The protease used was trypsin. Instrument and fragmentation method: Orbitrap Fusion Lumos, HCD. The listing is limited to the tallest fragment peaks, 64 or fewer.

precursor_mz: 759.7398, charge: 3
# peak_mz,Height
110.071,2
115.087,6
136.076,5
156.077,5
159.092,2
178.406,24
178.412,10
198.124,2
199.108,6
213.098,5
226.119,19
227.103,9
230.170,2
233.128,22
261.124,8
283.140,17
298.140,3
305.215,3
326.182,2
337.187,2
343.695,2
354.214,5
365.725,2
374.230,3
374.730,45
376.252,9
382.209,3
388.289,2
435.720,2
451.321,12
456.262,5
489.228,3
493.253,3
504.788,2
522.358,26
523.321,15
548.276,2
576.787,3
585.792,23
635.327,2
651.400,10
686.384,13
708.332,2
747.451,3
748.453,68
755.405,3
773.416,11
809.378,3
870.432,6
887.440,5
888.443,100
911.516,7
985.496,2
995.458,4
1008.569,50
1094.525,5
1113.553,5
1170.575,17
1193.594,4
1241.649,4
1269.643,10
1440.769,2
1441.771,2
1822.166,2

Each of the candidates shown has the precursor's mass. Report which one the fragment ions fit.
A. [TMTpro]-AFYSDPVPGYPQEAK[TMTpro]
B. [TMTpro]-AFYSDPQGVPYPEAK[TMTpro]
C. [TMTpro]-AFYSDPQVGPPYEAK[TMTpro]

B

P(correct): 0.99
Matched peaks: {"y1": 451.321, "y2": 522.358, "y3": 651.400, "y4": 748.453, "y4 2+": 374.730, "y5": 911.516, "y5 2+": 456.262, "y6": 1008.569, "y6 2+": 504.788, "b1": 376.252, "b2": 523.321, "b3": 686.384, "b4": 773.416, "b5": 888.443, "b6": 985.496, "b7": 1113.553, "b8": 1170.575, "b9": 1269.643, "y4-H2O 2+": 365.725, "b4-H2O": 755.405, "b5-H2O": 870.432, "a9": 1241.649, "internal-PQ-CO": 198.124, "internal-PE-CO": 199.108, "internal-PQ": 226.119, "internal-PE": 227.103, "internal-PY-CO": 233.128, "internal-PY": 261.124, "internal-PQG": 283.140, "internal-PEA": 298.140, "internal-PQGV": 382.209, "imm Y": 136.076, "cleaved tag": 305.215}